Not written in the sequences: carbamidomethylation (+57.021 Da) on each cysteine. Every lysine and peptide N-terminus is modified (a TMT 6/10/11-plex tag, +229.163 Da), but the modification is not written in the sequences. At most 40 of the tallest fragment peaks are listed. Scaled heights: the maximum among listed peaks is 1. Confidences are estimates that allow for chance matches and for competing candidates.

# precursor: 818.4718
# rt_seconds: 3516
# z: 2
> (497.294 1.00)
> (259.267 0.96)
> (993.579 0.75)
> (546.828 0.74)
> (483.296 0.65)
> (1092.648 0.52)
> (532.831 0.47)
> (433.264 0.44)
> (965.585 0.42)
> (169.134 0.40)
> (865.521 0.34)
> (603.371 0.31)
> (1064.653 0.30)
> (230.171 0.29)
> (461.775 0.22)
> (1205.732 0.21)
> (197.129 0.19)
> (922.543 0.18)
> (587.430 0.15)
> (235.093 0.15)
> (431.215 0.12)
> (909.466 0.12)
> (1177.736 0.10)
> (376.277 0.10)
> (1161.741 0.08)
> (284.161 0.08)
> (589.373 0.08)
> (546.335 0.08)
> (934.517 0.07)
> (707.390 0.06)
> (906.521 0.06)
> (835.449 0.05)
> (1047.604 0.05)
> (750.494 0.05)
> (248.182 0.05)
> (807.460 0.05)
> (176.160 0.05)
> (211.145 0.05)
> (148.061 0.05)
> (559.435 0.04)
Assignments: y1+ +E = 148.061; y2+ +S = 235.093; y4+ +PV = 431.215; b1+ +K = 587.430; b2+ +Y = 750.494; b3+ +D = 865.521; b4+ +G = 922.543; b5+ +A = 993.579; b5++ = 497.294; b6+ +V = 1092.648; b6++ = 546.828; b7+ +L = 1205.732; b7++ = 603.371; a1+ = 559.435; a5+ = 965.585; a6+ = 1064.653; a7+ = 1177.736; internal-PV-CO = 169.134; internal-PV = 197.129; internal-LP = 211.145; internal-PVS = 284.161; intact tag = 230.171
Likeliest peptide: KYDGAVLPVSE 99%
Modified residues: only the fixed ones
Molecular formula: C69[13C]8H124N14[15N]2O22
Calculated monoisotopic mass: 1634.9285 Da
Precursor mass error: +0.3 ppm
Share of listed intensity explained: 64%
Bond coverage: 9 of 10
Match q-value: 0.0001
From protein: Methionine-binding lipoprotein MetQ (metQ, O32167)
Species: Bacillus subtilis

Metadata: The sample was obtained from Bacillus subtilis PY79. The sample: strain: PY79; material: mature spores; extract: high pH reversed-phase peptide fraction; fraction: 3. Digested with trypsin. Run on Orbitrap Fusion.